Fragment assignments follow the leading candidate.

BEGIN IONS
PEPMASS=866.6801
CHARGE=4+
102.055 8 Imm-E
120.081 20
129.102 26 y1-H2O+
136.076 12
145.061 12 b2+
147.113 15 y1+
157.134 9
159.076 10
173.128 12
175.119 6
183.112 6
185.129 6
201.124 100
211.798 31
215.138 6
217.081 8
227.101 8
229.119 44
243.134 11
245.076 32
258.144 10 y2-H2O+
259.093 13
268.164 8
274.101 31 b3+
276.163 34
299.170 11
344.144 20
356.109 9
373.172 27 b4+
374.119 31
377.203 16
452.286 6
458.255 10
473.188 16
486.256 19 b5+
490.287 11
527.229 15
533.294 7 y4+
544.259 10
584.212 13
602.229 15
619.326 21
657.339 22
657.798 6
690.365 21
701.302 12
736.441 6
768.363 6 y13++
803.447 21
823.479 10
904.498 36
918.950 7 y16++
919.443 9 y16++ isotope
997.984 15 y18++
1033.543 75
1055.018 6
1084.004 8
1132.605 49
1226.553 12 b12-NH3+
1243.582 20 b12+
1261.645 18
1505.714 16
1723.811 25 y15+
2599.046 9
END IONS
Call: SGEVLSQNEIDALLSAISTGEMDAEELKKEEK
Probability: 0.90
Error: -0.3 ppm
Share of listed intensity explained: 22%
Cleavages seen: 11 of 31
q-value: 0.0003
Source protein: Flagellar motor switch protein FliM (fliM, P23453)
Protein positions: 2-33
Protein's organism: Bacillus subtilis
Residues the ladder does not order: S1-G2, S6-A12, S15-A16, S18-T19, G20-K28, K29-E31

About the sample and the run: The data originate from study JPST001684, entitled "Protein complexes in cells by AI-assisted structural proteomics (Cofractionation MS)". The sample was taken from Bacillus subtilis subsp. subtilis str. 168. Conditions of this sample: strain: 168. Proteolytic enzyme: trypsin. The mass spectrometer used for acquisition was Q Exactive.